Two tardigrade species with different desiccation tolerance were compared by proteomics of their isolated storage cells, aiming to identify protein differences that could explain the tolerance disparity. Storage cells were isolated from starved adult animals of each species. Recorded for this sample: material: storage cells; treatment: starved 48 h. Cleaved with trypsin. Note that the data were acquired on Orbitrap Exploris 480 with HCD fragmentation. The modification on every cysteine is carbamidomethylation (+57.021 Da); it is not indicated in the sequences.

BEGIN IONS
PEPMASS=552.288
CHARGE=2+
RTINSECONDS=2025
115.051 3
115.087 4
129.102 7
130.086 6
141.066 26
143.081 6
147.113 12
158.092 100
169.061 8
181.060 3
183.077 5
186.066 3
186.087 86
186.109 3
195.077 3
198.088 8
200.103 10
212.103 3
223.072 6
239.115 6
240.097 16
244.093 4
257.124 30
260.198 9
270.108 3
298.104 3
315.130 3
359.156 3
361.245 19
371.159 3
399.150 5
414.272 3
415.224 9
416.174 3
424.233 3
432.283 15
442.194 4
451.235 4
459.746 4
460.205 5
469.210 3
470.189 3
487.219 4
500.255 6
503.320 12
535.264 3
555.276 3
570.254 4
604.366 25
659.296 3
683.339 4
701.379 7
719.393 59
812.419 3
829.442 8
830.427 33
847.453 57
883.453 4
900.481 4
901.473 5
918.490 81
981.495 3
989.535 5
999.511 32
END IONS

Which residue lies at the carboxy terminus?
Lysine, i.e. K.

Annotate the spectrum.
147.113 y1 +K, 260.198 y2 +L, 361.245 y3 +T, 432.283 y4 +A, 503.320 y5 +A, 604.366 y6 +T, 719.393 y7 +D, 847.453 y8 +Q, 424.233 y8++, 918.490 y9 +A, 459.746 y9++, 989.535 y10 +A, 186.087 b2 +NA, 257.124 b3 +A, 129.102 y1-H2O, 130.086 y1-NH3, 414.272 y4-H2O, 701.379 y7-H2O, 829.442 y8-H2O, 830.427 y8-NH3, 415.224 y8-H2O++, 900.481 y9-H2O, 451.235 y9-NH3++, 169.061 b2-NH3, 239.115 b3-H2O, 240.097 b3-NH3, 158.092 a2, 115.087 AA-CO internal, 143.081 AA internal, 200.103 AQ internal, 244.093 QD internal, 315.130 AQD internal, 359.156 DTAA internal

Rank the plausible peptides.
{"NAAQDTAATLK": "confident, 99%"}

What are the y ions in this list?
y1, y2, y3, y4, y5, y6, y7, y8, y9 and y10.

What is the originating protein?
Group 3 late-embryogenesis abundant protein, mitochondrial (RvLEAM, A0A0E4AVP3, Ramazzottius varieornatus), residues 124 to 134.

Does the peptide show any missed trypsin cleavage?
No site was missed.